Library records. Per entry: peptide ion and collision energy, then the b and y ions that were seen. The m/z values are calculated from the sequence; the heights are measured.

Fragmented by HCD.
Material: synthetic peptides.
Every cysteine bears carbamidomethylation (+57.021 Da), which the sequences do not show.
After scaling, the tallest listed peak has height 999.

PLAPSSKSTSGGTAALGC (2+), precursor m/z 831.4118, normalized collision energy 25
<pre>
179.048 / 350 = y1
211.144 / 440 = b2
236.070 / 490 = y2
282.181 / 999 = b3
349.154 / 500 = y3
379.234 / 30 = b4
420.191 / 210 = y4
466.266 / 40 = b5
491.228 / 80 = y5
553.298 / 40 = b6
586.301 / 50 = b13(2+)
592.276 / 20 = y6
621.820 / 210 = b14(2+)
649.297 / 30 = y7
657.338 / 779 = b15(2+)
681.393 / 80 = b7
690.825 / 589 = y15(2+)
706.319 / 60 = y8
713.880 / 619 = b16(2+)
726.343 / 470 = y16(2+)
742.391 / 280 = b17(2+)
768.425 / 40 = b8
782.885 / 30 = y17(2+)
793.351 / 60 = y9
869.473 / 60 = b9
894.399 / 40 = y10
956.505 / 80 = b10
981.431 / 30 = y11
1013.526 / 50 = b11
1070.548 / 30 = b12
1109.526 / 40 = y12
1171.595 / 70 = b13
1196.558 / 40 = y13
1242.632 / 180 = b14
1283.590 / 30 = y14
1313.670 / 330 = b15
1380.642 / 539 = y15
1426.754 / 150 = b16
1451.679 / 140 = y16
1483.775 / 60 = b17
</pre>

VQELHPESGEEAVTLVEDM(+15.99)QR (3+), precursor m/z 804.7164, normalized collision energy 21
<pre>
175.119 / 70 = y1
228.134 / 40 = b2
303.178 / 50 = y2
357.177 / 20 = b3
397.179 / 40 = y6(2+)
450.213 / 80 = y3
453.721 / 60 = y7(2+)
470.261 / 10 = b4
504.245 / 170 = y8(2+)
553.779 / 60 = y9(2+)
565.240 / 270 = y4
589.298 / 20 = y10(2+)
607.320 / 50 = b5
618.281 / 170 = b11(2+)
653.799 / 589 = b12(2+)
694.282 / 779 = y5
703.333 / 340 = b13(2+)
753.857 / 460 = b14(2+)
790.367 / 30 = y14(2+)
793.351 / 999 = y6
810.399 / 280 = b15(2+)
833.415 / 40 = b7
859.933 / 190 = b16(2+)
903.415 / 30 = y16(2+)
906.435 / 300 = y7
920.447 / 30 = b8
924.455 / 90 = b17(2+)
981.968 / 20 = b18(2+)
1007.483 / 509 = y8
1093.008 / 20 = y19(2+)
1106.551 / 90 = y9
1119.515 / 40 = b20(2+)
1235.554 / 40 = b11
1306.591 / 130 = b12
1405.659 / 130 = b13
1506.707 / 20 = b14
</pre>

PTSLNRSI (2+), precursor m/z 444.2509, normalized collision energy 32
<pre>
132.102 / 80 = y1
199.108 / 170 = b2
219.134 / 50 = y2
286.140 / 30 = b3
335.188 / 20 = b6(2+)
375.235 / 20 = y3
378.704 / 20 = b7(2+)
399.224 / 10 = b4
489.278 / 150 = y4
602.362 / 130 = y5
669.368 / 70 = b6
689.394 / 789 = y6
790.442 / 999 = y7
</pre>

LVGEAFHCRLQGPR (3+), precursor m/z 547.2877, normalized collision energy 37
<pre>
175.119 / 70 = y1
213.160 / 60 = b2
270.181 / 20 = b3
272.172 / 20 = y2
329.193 / 40 = y3
443.737 / 40 = y7(2+)
457.252 / 20 = y4
512.267 / 70 = y8(2+)
570.336 / 40 = y5
585.801 / 80 = y9(2+)
621.320 / 270 = y10(2+)
684.846 / 20 = b12(2+)
685.841 / 60 = y11(2+)
714.352 / 999 = y12(2+)
763.886 / 230 = y13(2+)
886.468 / 10 = y7
</pre>